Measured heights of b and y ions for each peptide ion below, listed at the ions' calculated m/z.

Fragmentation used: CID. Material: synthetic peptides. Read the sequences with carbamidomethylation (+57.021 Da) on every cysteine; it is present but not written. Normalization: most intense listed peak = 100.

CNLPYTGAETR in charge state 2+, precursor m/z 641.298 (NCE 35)
894.432 -> I=100 "y8"
388.165 -> I=39 "b3"
275.081 -> I=21 "b2"
533.268 -> I=15 "y5"
504.261 -> I=13 "y9²⁺"
749.329 -> I=13 "b6"
1007.516 -> I=12 "y9"
634.315 -> I=10 "y6"
276.167 -> I=6 "y2"
797.379 -> I=6 "y7"
405.209 -> I=4 "y3"
447.719 -> I=4 "y8²⁺"
485.218 -> I=4 "b4"
1107.478 -> I=4 "b10"
476.246 -> I=3 "y4"
399.193 -> I=3 "y7²⁺"
1006.430 -> I=2 "b9"
806.350 -> I=2 "b7"
877.387 -> I=2 "b8"
561.283 -> I=1 "y10²⁺"
648.281 -> I=1 "b5"
1121.559 -> I=1 "y10"
267.138 -> I=1 "y5²⁺"

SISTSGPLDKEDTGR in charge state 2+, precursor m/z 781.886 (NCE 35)
681.828 -> I=100 "y13²⁺"
1030.516 -> I=51 "y9"
1230.585 -> I=50 "b12"
1087.538 -> I=48 "y10"
705.353 -> I=43 "y6"
333.188 -> I=42 "y3"
638.312 -> I=28 "y12²⁺"
1174.570 -> I=26 "y11"
587.789 -> I=23 "y11²⁺"
820.380 -> I=18 "y7"
1362.650 -> I=15 "y13"
544.273 -> I=14 "y10²⁺"
577.258 -> I=13 "y5"
448.215 -> I=10 "y4"
515.762 -> I=8 "y9²⁺"
858.420 -> I=7 "b9"
1115.558 -> I=6 "b11"
1275.618 -> I=6 "y12"
738.370 -> I=6 "y14²⁺"
933.464 -> I=3 "y8"
743.393 -> I=2 "b8"
1388.654 -> I=2 "b14"
288.155 -> I=2 "b3"
986.515 -> I=1 "b10"
1331.633 -> I=1 "b13"
630.309 -> I=1 "b7"
533.257 -> I=1 "b6"
666.320 -> I=1 "b13²⁺"
476.235 -> I=1 "b5"
232.140 -> I=1 "y2"
694.831 -> I=1 "b14²⁺"
615.796 -> I=1 "b12²⁺"
467.235 -> I=1 "y8²⁺"
389.203 -> I=1 "b4"

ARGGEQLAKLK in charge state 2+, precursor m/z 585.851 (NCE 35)
512.799 -> I=100 "b10²⁺"
783.411 -> I=54 "b8"
911.506 -> I=51 "b9"
712.374 -> I=18 "b7"
260.197 -> I=14 "y2"
1024.590 -> I=13 "b10"
471.231 -> I=11 "b5"
599.290 -> I=7 "b6"
943.557 -> I=7 "y9"
459.329 -> I=6 "y4"
388.292 -> I=6 "y3"
472.282 -> I=6 "y9²⁺"
456.257 -> I=5 "b9²⁺"
572.413 -> I=5 "y5"
550.333 -> I=4 "y10²⁺"
700.472 -> I=3 "y6"
356.690 -> I=3 "b7²⁺"
228.146 -> I=2 "b2"
392.209 -> I=2 "b8²⁺"
415.261 -> I=1 "y7²⁺"
342.188 -> I=1 "b4"
285.167 -> I=1 "b3"
300.148 -> I=1 "b6²⁺"
886.536 -> I=1 "y8"
829.514 -> I=1 "y7"
236.119 -> I=1 "b5²⁺"

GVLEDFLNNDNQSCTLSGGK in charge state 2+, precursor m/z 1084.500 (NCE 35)
1394.596 -> I=100 "y13"
809.382 -> I=59 "y8"
1280.554 -> I=57 "y12"
1166.511 -> I=41 "y11"
1507.681 -> I=36 "y14"
1051.484 -> I=36 "y10"
722.350 -> I=25 "y7"
774.403 -> I=23 "b7"
348.188 -> I=22 "y4"
1359.618 -> I=20 "b12"
1006.455 -> I=19 "y18²⁺"
1820.812 -> I=18 "b16"
562.320 -> I=18 "y6"
937.441 -> I=17 "y9"
1654.749 -> I=16 "y15"
661.319 -> I=13 "b6"
888.446 -> I=12 "b8"
1769.776 -> I=12 "y16"
1117.516 -> I=11 "b10"
949.913 -> I=11 "y17²⁺"
1002.489 -> I=11 "b9"
461.272 -> I=11 "y5"
1907.844 -> I=10 "b17"
1446.650 -> I=10 "b13"
1606.680 -> I=7 "b14"
1231.559 -> I=7 "b11"
827.878 -> I=6 "y15²⁺"
514.251 -> I=5 "b5"
1055.989 -> I=5 "y19²⁺"
1707.728 -> I=4 "b15"
885.392 -> I=4 "y16²⁺"
754.344 -> I=3 "y14²⁺"
1964.865 -> I=2 "b18"
697.802 -> I=2 "y13²⁺"
1898.818 -> I=2 "y17"
399.224 -> I=1 "b4"
526.245 -> I=1 "y10²⁺"

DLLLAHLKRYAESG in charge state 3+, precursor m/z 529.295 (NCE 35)
679.383 -> I=100 "y12²⁺"
622.841 -> I=86 "y11²⁺"
566.299 -> I=28 "y10²⁺"
229.118 -> I=27 "b2"
712.406 -> I=16 "b12²⁺"
342.202 -> I=13 "b3"
755.922 -> I=8 "b13²⁺"
455.286 -> I=7 "b4"
341.661 -> I=3 "y6²⁺"
682.315 -> I=3 "y6"
612.367 -> I=2 "b10²⁺"
663.382 -> I=2 "b6"
810.410 -> I=1 "y7"
405.709 -> I=1 "y7²⁺"
647.885 -> I=1 "b11²⁺"
163.071 -> I=1 "y2"
923.495 -> I=1 "y8"
735.925 -> I=1 "y13²⁺"
530.780 -> I=1 "y9²⁺"
530.835 -> I=1 "b9²⁺"
452.784 -> I=1 "b8²⁺"
388.737 -> I=1 "b7²⁺"
776.466 -> I=1 "b7"
363.151 -> I=1 "y4"
292.114 -> I=1 "y3"
332.195 -> I=1 "b6²⁺"
1060.553 -> I=1 "y9"
1060.663 -> I=1 "b9"
904.561 -> I=1 "b8"
1131.591 -> I=1 "y10"
526.214 -> I=1 "y5"
526.324 -> I=1 "b5"

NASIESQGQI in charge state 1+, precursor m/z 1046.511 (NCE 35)
915.417 -> I=100 "b9"
730.337 -> I=48 "b7"
532.273 -> I=37 "y5"
787.358 -> I=30 "b8"
861.431 -> I=28 "y8"
661.315 -> I=25 "y6"
515.246 -> I=17 "b5"
774.399 -> I=11 "y7"
445.241 -> I=9 "y4"
602.278 -> I=8 "b6"
932.468 -> I=3 "y9"
386.203 -> I=2 "b4"
317.182 -> I=2 "y3"

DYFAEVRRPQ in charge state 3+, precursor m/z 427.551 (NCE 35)
501.778 -> I=100 "y8²⁺"
279.098 -> I=10 "b2"
328.204 -> I=9 "y5²⁺"
519.262 -> I=3 "b8²⁺"
392.725 -> I=3 "y6²⁺"
244.129 -> I=1 "y2"
583.309 -> I=1 "y9²⁺"
400.230 -> I=1 "y3"
147.076 -> I=1 "y1"
626.246 -> I=1 "b5"
428.243 -> I=1 "y7²⁺"
278.669 -> I=1 "y4²⁺"
497.203 -> I=1 "b4"
556.331 -> I=1 "y4"
441.211 -> I=1 "b7²⁺"
725.314 -> I=1 "b6"
655.400 -> I=1 "y5"
1134.569 -> I=1 "b9"
784.442 -> I=1 "y6"